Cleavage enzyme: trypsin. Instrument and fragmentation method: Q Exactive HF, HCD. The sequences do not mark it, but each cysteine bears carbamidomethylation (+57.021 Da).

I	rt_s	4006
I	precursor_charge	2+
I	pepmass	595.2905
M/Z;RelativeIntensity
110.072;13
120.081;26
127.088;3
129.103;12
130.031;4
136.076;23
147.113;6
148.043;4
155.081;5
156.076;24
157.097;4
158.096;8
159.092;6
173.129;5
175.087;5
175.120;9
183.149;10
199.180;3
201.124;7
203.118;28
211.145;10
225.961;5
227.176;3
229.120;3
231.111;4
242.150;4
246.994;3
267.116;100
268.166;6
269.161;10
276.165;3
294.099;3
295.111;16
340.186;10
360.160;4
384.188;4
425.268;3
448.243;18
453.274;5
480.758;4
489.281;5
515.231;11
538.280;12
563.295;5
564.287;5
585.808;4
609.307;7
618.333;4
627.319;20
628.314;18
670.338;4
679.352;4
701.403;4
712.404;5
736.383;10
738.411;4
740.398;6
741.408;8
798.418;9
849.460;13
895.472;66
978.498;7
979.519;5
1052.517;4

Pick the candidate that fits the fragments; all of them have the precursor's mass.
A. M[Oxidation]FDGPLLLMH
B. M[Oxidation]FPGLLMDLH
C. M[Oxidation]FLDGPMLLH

Answer: B, M[Oxidation]FPGLLMDLH.

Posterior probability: 0.99
Fragment annotation: y1 +H = 156.076, y2 +L = 269.161, y3 +D = 384.188, y4 +M = 515.231, y5 +L = 628.314, y7 +GL = 798.418, y8 +P = 895.472, y8^2 = 448.243, b2 +M[Oxidation]F = 295.111, b2-CH4SO = 231.111, a2 = 267.116, p-CH4SO^2 = 563.295, int PG-CO = 127.088, int PG = 155.081, int LL-CO = 199.180, int DL-CO = 201.124, int LL = 227.176, int DL = 229.120, int PGL = 268.166, int LMD = 360.160, int PGLLMD = 627.319, imm. H = 110.072, imm. F = 120.081